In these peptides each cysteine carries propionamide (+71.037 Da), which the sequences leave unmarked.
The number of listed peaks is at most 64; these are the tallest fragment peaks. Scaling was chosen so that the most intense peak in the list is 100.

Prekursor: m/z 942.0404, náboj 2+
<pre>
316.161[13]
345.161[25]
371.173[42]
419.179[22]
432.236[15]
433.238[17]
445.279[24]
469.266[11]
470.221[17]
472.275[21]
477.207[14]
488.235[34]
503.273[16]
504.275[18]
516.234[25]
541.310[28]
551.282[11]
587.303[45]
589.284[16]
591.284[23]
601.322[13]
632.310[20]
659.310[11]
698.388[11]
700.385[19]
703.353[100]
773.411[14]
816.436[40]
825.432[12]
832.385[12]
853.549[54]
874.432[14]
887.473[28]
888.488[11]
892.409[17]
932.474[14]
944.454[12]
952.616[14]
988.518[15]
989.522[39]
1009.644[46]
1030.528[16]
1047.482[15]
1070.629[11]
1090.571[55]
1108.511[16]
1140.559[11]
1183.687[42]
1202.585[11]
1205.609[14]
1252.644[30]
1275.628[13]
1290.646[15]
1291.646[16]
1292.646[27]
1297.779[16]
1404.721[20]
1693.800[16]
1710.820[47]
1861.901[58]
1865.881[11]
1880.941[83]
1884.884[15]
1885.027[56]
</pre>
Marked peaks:
mz,ion
445.279,y4
853.549,y8
952.616,y9
1009.644,y10
1183.687,y11
587.303,b6
700.385,b7
874.432,b8
1030.528,b10
Possible identities:
1. VVTSEALCGVPVLVLANK 90%
Elemental formula: C84H147N21O25S | Backbone bonds with an ion: 6 of 17 | Observed mass: 1882.066 Da | Order not fixed by the main ion series: V1-A6, P11-V14, L15-K18

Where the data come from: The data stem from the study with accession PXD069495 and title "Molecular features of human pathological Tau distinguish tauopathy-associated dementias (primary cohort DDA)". The sample originates from Homo sapiens. Experimental condition: material: cerebral cortex; clinical group: chronic traumatic encephalopathy; extract: sarkosyl-insoluble fraction. Digestion: trypsin. The spectra were recorded on timsTOF Pro.